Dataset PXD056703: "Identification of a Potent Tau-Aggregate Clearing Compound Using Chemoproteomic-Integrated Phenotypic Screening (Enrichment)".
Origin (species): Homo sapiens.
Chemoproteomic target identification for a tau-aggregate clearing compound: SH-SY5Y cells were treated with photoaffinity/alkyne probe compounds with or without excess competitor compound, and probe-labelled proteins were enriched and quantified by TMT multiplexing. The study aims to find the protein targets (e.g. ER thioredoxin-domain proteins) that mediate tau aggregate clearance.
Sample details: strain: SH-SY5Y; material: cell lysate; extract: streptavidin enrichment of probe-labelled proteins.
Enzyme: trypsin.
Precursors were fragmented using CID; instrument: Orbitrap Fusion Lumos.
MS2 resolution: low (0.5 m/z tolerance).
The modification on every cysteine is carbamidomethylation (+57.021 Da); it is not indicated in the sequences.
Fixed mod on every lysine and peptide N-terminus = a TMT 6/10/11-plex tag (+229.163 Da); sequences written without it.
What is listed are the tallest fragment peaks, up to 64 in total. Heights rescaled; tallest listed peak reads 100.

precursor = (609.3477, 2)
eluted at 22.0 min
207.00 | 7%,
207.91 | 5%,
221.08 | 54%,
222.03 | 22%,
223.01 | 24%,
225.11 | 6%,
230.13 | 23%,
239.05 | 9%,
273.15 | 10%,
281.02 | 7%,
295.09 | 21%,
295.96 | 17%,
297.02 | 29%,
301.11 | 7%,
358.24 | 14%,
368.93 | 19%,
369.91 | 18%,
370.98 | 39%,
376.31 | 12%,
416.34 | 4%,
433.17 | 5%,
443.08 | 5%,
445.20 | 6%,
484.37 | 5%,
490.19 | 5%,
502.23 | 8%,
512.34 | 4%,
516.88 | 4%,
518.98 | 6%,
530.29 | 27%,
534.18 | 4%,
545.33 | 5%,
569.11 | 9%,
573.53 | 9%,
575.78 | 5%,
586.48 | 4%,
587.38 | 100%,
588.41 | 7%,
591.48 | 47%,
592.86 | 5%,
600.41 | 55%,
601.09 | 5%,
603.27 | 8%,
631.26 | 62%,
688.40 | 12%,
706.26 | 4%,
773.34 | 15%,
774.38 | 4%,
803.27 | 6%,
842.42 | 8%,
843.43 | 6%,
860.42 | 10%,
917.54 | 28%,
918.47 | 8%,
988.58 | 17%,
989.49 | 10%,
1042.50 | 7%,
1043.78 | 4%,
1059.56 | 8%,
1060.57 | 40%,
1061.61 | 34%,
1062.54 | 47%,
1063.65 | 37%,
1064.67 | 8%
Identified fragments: 273.15 a1, 301.11 b1, 358.24 b2, 376.31 y1, 416.34 y2-NH3, 433.17 y2, 445.20 b3, 484.37 b4-H2O, 502.23 b4, 512.34 y3-H2O, 530.29 y3, 587.38 y4, 588.41 y4 isotope, 600.41 precursor-H2O 2+, 631.26 b5, 688.40 b6, 773.34 y6, 774.38 y6 isotope, 842.42 b8, 860.42 y7, 917.54 y8, 918.47 y8 isotope
Proposed peptide: AGSGEGPGK (confidence 0.99)
Modifications: only the fixed ones
Calculated mass: 1216.6817 Da
Matched intensity: 39%
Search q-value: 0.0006